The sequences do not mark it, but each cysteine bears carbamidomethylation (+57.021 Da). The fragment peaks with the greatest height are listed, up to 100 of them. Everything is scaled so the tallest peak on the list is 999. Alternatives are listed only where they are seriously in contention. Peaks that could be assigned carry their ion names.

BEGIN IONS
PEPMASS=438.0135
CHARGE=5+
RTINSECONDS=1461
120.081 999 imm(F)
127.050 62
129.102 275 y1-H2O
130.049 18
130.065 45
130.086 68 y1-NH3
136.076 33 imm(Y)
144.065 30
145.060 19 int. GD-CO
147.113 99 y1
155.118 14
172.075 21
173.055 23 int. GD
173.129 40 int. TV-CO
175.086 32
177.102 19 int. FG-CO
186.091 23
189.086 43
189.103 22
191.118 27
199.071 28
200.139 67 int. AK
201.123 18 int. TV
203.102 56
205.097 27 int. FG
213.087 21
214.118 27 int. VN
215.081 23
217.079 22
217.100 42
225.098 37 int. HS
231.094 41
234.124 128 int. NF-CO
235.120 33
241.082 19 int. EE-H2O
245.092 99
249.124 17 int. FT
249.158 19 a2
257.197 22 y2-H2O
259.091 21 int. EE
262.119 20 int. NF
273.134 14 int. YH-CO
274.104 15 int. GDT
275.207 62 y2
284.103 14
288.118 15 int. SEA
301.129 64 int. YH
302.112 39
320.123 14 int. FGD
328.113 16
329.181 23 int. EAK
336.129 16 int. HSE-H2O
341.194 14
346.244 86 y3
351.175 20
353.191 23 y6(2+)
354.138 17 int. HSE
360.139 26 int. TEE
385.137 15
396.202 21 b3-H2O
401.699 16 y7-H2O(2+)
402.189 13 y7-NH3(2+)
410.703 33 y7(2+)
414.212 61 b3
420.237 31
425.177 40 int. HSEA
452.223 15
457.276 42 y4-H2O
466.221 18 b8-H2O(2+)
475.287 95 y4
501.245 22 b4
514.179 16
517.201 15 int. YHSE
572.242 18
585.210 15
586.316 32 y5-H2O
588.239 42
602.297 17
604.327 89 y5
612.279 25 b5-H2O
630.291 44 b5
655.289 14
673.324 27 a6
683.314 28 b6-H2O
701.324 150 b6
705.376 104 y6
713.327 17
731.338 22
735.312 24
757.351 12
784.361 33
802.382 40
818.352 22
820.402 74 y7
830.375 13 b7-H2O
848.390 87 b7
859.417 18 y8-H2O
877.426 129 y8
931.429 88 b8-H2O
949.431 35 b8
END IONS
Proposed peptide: LYHSEAFTVNFGDTEEAKK
Assignment confidence: 99%
Mods: none | Formula: C98H144N24O33 | Matched intensity: 76% | Backbone bonds with an ion: 14 of 18 | From protein: Alpha-1-antitrypsin (SERPINA1, P01009) | Position in protein: 161-179 | Organism: Homo sapiens | Measured neutral mass: 2185.031 Da

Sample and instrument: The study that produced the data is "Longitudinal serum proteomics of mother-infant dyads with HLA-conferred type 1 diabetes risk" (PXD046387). Taxon: Homo sapiens. The digestion used trypsin. Fragmentation was carried out by HCD, with Q Exactive HF as the instrument.